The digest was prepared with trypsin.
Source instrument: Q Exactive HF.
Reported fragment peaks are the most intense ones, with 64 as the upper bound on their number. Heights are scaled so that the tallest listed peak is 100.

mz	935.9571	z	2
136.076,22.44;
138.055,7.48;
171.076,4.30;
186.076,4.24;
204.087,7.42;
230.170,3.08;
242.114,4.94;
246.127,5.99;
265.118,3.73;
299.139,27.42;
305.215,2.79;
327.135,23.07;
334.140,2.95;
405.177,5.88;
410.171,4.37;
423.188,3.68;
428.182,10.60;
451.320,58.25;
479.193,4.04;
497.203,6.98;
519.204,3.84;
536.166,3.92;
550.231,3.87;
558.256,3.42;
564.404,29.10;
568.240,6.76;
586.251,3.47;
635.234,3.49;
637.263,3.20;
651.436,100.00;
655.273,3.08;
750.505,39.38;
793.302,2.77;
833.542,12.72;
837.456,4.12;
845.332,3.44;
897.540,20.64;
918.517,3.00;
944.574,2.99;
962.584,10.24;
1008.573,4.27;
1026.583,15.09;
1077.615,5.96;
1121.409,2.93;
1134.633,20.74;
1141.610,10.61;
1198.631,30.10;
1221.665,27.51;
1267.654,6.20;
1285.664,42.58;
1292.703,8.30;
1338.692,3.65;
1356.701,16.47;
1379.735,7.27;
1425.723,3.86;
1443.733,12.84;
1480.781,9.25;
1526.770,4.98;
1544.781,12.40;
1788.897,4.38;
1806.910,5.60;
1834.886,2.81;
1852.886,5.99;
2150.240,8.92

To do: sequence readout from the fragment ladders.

Converting the precursor at m/z 935.9571 (2+) to neutral mass gives 1869.900 Da.

y ladder, starting at 19.018 for water plus a proton, read from the C-terminus:
y1 451.320: +432.302 = K(+304.21)
y2 564.404: +113.084 = L/I
y3 651.436: +87.032 = S
y4 750.505: +99.069 = V
y5 897.540: +147.035 = M(+15.99)
y6 1026.583: +129.043 = E
y7 1141.610: +115.027 = D
y8 1198.631: +57.021 = G
y9 1285.664: +87.033 = S
y10 1356.701: +71.037 = A
y11 1443.733: +87.032 = S
y12 1544.781: +101.048 = T
From the last y ion to the whole peptide (MH+): 326.13 = possibly Y + Y

b series, reading in from the N-terminus, initial value a proton (1.007):
b2 327.135: +326.128 = possibly Y + Y
b3 428.182: +101.047 = T
b5 586.251: +158.069 = a gap that could be A + S, or G + T
b? 845.332: +259.081 = a gap that could be C(+57.02) + V, or M + Q
b? 1121.409: +276.077 = a gap that could be E + M(+15.99)

The steps fix [326.128]TSASGDEM[+15.9949]VSLK[+304.2071], where a mass stands for residues that they leave open. L is written for L/I.

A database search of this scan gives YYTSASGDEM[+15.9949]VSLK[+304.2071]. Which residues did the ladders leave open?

326.128: YY, 326.127 by calculation
Its calculated mass is 1869.899 Da, and the precursor gives 1869.900.

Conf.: 99%
Annotation: 136.08 imm(Y), 265.12 internal-YT, 299.14 a2, 305.22 tag ion, 327.14 b2, 410.17 b3-H2O, 423.19 internal-YTSA, 428.18 b3, 451.32 y1, 497.20 b4-H2O, 558.26 a5, 564.40 y2, 568.24 b5-H2O, 586.25 b5, 651.44 y3, 655.27 b6-H2O, 750.51 y4, 833.54 y5-CH4SO, 845.33 b8, 897.54 y5, 962.58 y6-CH4SO, 1008.57 y6-H2O, 1026.58 y6, 1077.62 y7-CH4SO, 1121.41 b10, 1134.63 y8-CH4SO, 1141.61 y7, 1198.63 y8, 1221.67 y9-CH4SO, 1267.65 y9-H2O, 1285.66 y9, 1292.70 y10-CH4SO, 1338.69 y10-H2O, 1356.70 y10, 1379.74 y11-CH4SO, 1425.72 y11-H2O, 1443.73 y11, 1480.78 y12-CH4SO, 1526.77 y12-H2O, 1544.78 y12